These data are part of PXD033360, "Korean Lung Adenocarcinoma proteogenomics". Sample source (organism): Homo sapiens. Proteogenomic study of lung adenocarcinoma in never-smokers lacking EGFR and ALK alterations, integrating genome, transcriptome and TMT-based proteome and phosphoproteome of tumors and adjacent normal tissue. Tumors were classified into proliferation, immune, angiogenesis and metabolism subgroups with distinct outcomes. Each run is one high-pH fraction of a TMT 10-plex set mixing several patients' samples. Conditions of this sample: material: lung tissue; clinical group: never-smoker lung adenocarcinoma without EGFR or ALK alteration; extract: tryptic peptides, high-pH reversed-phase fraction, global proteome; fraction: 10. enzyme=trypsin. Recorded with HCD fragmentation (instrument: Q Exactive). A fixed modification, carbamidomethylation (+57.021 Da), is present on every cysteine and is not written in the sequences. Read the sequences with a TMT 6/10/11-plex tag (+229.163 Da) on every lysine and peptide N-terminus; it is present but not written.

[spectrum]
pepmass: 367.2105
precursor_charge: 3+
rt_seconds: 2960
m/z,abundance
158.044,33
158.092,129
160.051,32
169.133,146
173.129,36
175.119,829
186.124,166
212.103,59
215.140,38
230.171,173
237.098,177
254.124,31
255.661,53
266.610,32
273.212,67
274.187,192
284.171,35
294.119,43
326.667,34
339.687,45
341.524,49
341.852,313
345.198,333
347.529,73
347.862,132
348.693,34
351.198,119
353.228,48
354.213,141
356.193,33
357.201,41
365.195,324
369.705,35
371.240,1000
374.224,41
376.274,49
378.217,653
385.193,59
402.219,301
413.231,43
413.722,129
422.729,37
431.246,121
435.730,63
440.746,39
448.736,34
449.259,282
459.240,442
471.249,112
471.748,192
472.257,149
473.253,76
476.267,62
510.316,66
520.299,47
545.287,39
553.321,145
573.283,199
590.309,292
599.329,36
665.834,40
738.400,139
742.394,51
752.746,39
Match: DGGNRPVR
Confidence in the match: almost certain, 99%
Runners-up: -
Chemical formula: C42[13C]4H79N16[15N]O14
Bond coverage: 7 of 7
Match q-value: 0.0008
Precursor neutral mass: 1098.610 Da
Residues whose order the peaks leave open: none
Fragment matches: [(371.240, "y3"), (175.119, "y1"), (378.217, "y7++"), (459.240, "b3"), (345.198, "b1"), (365.195, "b5++"), (402.219, "b2"), (573.283, "b4"), (274.187, "y2"), (230.171, "tag ion"), (186.124, "y3++"), (354.213, "y3-NH3"), (738.400, "y7-NH3"), (413.722, "b6++"), (158.092, "y1-NH3"), (431.246, "a3"), (510.316, "y4-NH3"), (385.193, "int GGNR"), (255.661, "y4-NH3++"), (353.228, "y3-H2O"), (374.224, "a2"), (545.287, "a4"), (369.705, "y7-NH3++"), (356.193, "b5-H2O++")]